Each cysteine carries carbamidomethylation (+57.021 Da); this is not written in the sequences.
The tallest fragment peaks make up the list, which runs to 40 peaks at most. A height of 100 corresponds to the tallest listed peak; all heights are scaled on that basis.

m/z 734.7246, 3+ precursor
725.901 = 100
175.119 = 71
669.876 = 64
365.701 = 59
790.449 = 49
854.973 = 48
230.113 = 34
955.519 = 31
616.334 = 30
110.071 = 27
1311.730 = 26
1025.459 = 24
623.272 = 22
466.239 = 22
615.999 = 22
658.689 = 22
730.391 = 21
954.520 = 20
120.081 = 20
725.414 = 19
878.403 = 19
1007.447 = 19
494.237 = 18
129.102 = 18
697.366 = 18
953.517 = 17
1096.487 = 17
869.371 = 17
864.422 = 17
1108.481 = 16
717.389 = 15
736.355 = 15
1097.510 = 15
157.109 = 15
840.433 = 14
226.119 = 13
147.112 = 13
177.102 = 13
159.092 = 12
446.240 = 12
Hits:
1. LDAGHELQPLAIVDQRPSSR (prob. 90%)
Monoisotopic mass: 2201.1553 Da
Mass error: -1.5 ppm
Observed mass: 2201.152 Da
Fragment ions:
* 110.071 = imm. H
* 157.109 = y1-H2O
* 175.119 = y1
* 226.119 = int. QP
* 365.701 = y6++
* 446.240 = y4
* 466.239 = a5
* 494.237 = b5
* 623.272 = b6
* 658.689 = y18+++
* 669.876 = y12++
* 730.391 = y6
* 736.355 = b7
* 790.449 = y14++
* 854.973 = y15++
* 864.422 = b8

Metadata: The specimen is from Bos taurus. Conditions of this sample: strain: Holstein; material: rumen epithelium. Digested with trypsin. The measurements used Q Exactive HF as the mass spectrometer and HCD for fragmentation.